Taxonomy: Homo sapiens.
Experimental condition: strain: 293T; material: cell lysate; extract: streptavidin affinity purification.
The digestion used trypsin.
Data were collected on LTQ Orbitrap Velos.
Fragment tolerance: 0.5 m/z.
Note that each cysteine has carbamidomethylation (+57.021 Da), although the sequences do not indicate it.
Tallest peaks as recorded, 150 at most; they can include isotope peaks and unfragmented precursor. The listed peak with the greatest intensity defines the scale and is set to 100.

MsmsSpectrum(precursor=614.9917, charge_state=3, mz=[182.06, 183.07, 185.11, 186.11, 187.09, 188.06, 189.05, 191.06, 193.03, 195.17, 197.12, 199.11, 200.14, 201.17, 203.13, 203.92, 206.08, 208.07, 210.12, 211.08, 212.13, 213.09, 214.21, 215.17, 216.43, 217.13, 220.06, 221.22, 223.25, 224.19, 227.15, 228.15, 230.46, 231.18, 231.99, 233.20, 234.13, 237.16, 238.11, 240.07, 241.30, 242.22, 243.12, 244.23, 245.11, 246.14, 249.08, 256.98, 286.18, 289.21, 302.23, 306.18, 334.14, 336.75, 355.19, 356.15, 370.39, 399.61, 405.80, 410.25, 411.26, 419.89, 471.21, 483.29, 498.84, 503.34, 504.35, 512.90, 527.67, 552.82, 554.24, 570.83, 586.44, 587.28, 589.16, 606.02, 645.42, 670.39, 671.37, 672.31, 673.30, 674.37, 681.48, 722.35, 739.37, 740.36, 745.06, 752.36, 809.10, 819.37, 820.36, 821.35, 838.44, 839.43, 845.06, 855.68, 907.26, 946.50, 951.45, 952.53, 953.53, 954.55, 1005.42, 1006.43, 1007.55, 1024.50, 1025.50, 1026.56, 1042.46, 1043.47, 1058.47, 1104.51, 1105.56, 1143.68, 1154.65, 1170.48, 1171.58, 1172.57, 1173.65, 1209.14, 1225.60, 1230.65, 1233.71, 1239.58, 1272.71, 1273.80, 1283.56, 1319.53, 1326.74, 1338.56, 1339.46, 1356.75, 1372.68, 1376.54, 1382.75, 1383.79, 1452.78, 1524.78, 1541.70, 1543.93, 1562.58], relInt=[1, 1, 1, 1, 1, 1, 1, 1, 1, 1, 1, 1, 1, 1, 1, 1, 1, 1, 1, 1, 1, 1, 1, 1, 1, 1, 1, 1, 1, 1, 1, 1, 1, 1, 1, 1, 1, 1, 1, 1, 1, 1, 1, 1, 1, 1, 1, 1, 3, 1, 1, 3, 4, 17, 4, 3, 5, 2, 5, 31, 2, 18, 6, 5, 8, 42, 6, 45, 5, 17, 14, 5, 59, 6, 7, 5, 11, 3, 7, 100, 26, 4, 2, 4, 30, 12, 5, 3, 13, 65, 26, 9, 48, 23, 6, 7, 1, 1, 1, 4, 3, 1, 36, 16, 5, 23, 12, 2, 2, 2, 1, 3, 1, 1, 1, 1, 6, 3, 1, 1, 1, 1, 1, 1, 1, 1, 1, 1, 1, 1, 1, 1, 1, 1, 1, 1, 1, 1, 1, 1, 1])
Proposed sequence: IIQQAGQVWFPDSAFK[Label:13C(6)15N(2)]
Certainty: 99%
Alternative assignments: none
Calculated mass: 1841.9556 Da | Error: -1.2 ppm | Intensity explained: 83% | Bond coverage: 10 of 15 | Organism: Homo sapiens | Observed mass: 1841.953 Da | Order taken from the database: P11-F15
Annotated peaks:
672.31 → y6
819.37 → y7
586.44 → b10++
838.44 → b8
512.90 → b9++
503.34 → y8++
1005.42 → y8
410.25 → y7++
739.37 → b7
673.30 → y6 M+1
820.36 → y7 M+1
1024.50 → b9
839.43 → b8 M+1
419.89 → b8++
552.82 → y9++
336.75 → y6++
1006.43 → y8 M+1
554.24 → b5
809.10 → y14++
1025.50 → b9 M+1
740.36 → b7 M+1
645.42 → y11++
1171.58 → b10
845.06 → b15++
483.29 → b4
745.06 → y13++
722.35 → b7-NH3
1172.57 → b10 M+1
1104.51 → y9
306.18 → b6++
1105.56 → y9 M+1